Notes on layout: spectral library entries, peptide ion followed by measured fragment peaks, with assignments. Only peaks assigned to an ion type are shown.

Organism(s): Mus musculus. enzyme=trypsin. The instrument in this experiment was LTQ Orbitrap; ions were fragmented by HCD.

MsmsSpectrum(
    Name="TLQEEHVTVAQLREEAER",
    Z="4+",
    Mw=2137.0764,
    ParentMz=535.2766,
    ions=[
    (110.071, 10, "Imm-H"),
    (175.119, 15, "y1"),
    (187.144, 100, "a2"),
    (215.139, 12, "b2"),
    (249.098, 4, "int. EH-H2O"),
    (267.109, 5, "int. EH"),
    (375.199, 5, "y3"),
    (513.274, 16, "y13³⁺"),
    (551.285, 14, "y9²⁺"),
    (556.288, 4, "y14³⁺"),
    (599.304, 5, "y15³⁺"),
    (600.820, 13, "y10²⁺"),
    (641.988, 7, "y16³⁺"),
    (651.343, 77, "y11²⁺"),
    (679.682, 6, "y17³⁺"),
    (700.878, 45, "y12²⁺"),
    (769.407, 26, "y13²⁺"),
    (833.928, 18, "y14²⁺"),
    (898.449, 9, "y15²⁺"),
    (1084.543, 4, "y9-NH3")
]
)
Probability: 99%

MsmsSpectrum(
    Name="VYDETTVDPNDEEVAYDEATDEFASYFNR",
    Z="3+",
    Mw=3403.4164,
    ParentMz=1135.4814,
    ions=[
    (120.081, 24, "Imm-F"),
    (136.076, 100, "Imm-Y"),
    (175.119, 36, "y1"),
    (212.103, 29, "int. PN"),
    (217.082, 14, "int. TD"),
    (235.144, 31, "a2"),
    (245.077, 63, "int. DE"),
    (272.135, 25, "y2-NH3"),
    (279.097, 32, "int. YD"),
    (289.161, 30, "y2"),
    (327.129, 69, "int. DPN"),
    (328.113, 34, "int. DET-H2O"),
    (346.124, 33, "int. DET"),
    (378.165, 35, "b3"),
    (408.139, 22, "int. YDE"),
    (436.230, 55, "y3"),
    (442.155, 30, "int. DPND"),
    (456.171, 32, "int. PNDE"),
    (585.213, 42, "int. PNDEE"),
    (599.294, 45, "y4"),
    (686.326, 96, "y5"),
    (691.291, 23, "b6-H2O"),
    (757.364, 60, "y6"),
    (904.432, 76, "y7"),
    (1033.480, 56, "y8"),
    (1034.481, 58, "y8 13C"),
    (1148.503, 53, "y9"),
    (1149.504, 57, "y9 13C"),
    (1320.583, 45, "y11"),
    (1564.652, 37, "y13"),
    (1727.703, 23, "y14")
]
)
Probability: 99%